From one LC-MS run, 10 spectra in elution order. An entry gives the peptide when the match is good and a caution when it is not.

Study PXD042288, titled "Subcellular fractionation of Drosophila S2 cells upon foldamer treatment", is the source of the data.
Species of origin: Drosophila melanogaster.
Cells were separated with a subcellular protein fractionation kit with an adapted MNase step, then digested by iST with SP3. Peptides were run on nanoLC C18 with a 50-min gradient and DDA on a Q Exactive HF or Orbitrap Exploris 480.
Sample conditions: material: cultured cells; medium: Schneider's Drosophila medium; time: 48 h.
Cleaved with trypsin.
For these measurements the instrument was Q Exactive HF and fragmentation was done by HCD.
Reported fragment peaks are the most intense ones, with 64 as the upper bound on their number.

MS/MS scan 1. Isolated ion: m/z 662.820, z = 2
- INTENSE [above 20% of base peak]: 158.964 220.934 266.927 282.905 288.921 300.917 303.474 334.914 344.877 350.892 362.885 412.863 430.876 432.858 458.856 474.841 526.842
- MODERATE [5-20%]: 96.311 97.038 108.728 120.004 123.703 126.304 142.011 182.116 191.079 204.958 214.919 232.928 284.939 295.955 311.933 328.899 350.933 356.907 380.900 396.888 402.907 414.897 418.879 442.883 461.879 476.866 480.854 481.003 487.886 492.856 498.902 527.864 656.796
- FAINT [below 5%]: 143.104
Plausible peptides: no peptide assigned
Observed mass: 1323.625 Da

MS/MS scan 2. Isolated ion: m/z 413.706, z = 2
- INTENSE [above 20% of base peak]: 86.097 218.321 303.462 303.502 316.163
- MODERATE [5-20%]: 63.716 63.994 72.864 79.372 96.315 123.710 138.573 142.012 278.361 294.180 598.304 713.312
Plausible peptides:
  LDEQHGK: 0.50
  none of these: 0.50
Observed mass: 825.397 Da
Identified fragments: 86.097 is L/I immonium, 598.304 is y5, 713.312 is y6

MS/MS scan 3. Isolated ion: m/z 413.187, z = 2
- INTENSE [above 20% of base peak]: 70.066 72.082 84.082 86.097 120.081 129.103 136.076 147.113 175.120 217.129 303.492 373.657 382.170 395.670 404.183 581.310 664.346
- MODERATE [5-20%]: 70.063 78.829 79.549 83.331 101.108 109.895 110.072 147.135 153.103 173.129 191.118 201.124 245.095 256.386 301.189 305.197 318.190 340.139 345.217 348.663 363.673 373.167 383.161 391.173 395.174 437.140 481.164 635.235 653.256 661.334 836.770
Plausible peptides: not identified
Observed mass: 824.359 Da

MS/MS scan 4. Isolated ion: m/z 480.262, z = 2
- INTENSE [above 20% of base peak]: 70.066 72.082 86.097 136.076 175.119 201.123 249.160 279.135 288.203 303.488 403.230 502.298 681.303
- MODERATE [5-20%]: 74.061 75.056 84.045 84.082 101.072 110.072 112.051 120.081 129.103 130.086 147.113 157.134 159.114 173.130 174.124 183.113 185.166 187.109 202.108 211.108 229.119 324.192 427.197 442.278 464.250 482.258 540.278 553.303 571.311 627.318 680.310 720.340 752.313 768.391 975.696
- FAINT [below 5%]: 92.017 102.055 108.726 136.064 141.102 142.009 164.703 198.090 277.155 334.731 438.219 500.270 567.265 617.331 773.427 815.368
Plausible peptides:
  TIQDVVER: 0.60
  none of these: 0.40
Observed mass: 958.509 Da
Identified fragments: 72.082 is V immonium, 74.061 is a1, 84.045 is E-H2O immonium, 86.097 is L/I immonium, 101.072 is Q immonium, 102.055 is E immonium, 175.119 is y1, 403.230 is y3, 502.298 is y4, 617.331 is y5, 768.391 is b7-NH3

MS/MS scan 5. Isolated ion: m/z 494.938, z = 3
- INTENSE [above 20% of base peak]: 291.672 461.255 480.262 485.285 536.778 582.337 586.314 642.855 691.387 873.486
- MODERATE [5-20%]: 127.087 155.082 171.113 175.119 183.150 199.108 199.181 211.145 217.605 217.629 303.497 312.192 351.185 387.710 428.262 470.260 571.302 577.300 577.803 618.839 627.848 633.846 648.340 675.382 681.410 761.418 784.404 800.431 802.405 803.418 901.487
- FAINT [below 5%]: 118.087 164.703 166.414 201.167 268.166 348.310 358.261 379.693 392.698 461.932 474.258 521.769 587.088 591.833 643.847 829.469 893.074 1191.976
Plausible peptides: no confident match
Observed mass: 1481.792 Da

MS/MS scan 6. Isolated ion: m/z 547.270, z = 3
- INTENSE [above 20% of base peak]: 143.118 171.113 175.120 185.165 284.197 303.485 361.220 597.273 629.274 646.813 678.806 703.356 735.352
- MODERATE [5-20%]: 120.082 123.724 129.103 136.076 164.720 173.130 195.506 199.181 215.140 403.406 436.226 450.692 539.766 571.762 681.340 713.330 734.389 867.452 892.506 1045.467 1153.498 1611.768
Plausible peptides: unknown
Observed mass: 1638.788 Da

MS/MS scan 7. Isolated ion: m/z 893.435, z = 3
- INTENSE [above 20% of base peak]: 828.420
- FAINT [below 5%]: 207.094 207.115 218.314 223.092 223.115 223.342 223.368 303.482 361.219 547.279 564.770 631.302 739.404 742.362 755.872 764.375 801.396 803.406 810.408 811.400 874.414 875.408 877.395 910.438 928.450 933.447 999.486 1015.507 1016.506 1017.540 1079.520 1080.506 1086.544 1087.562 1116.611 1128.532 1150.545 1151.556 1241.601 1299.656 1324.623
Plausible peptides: no reliable match
Observed mass: 2677.283 Da

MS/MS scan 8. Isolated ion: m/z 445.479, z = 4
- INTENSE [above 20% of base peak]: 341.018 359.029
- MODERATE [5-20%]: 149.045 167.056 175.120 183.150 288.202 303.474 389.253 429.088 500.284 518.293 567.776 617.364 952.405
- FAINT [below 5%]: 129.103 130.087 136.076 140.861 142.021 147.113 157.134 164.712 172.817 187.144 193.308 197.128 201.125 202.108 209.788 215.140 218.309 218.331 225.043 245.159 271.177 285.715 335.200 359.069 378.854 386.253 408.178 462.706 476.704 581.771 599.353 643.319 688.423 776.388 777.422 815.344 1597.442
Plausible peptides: unidentified
Observed mass: 1777.887 Da

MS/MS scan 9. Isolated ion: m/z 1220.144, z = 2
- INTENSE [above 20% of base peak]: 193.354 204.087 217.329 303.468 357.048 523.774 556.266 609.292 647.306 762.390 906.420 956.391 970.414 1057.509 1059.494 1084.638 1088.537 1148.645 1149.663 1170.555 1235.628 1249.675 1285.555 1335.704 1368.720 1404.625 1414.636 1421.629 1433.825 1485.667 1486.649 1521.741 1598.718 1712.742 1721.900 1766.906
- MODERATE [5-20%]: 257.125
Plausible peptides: unknown
Observed mass: 2438.273 Da

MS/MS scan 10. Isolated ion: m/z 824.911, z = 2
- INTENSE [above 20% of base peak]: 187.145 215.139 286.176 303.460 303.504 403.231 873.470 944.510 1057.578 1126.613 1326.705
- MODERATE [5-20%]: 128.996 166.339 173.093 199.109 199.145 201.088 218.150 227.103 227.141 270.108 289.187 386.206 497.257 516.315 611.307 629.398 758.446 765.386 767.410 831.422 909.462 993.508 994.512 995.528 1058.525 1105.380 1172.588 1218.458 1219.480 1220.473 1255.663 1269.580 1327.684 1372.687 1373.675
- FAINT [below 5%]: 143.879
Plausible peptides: no confident match
Observed mass: 1647.807 Da